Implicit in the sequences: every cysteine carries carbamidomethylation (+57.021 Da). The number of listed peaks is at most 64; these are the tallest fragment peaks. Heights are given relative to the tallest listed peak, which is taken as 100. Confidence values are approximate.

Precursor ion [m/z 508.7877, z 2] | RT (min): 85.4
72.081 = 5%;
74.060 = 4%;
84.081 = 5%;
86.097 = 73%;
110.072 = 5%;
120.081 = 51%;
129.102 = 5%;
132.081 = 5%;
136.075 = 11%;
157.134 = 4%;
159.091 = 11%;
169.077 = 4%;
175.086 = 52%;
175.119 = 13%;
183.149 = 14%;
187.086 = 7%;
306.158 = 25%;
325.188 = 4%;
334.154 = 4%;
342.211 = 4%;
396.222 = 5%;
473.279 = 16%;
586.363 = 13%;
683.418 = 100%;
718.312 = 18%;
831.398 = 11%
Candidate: FWPLNAIR
How sure: confident, 99%
Mods: none; Elemental formula: C50H73N13O10; Theoretical neutral mass: 1015.5603 Da; Intensity explained: 67%; Backbone bonds with an ion: 4 of 7; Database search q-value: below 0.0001; Species: Streptococcus mutans; Measured neutral mass: 1015.561 Da; Order not shown by the fragments: F1-W2, N5-I7
Explained peaks:
y1 +R	175.119
y4 +NAI	473.279
y5 +L	586.363
y6 +P	683.418
y6++	342.211
b2 +FW	334.154
a2	306.158
internal-PLNA	396.222
immonium L/I	86.097
immonium F	120.081
immonium W	159.091

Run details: The sample derives from Streptococcus mutans serotype C. Sample details: material: cytoplasmic membrane; medium: Terleckyj defined medium; genotype: sfp deletion. Proteins were cut into peptides with trypsin. Spectrometer: Q Exactive HF.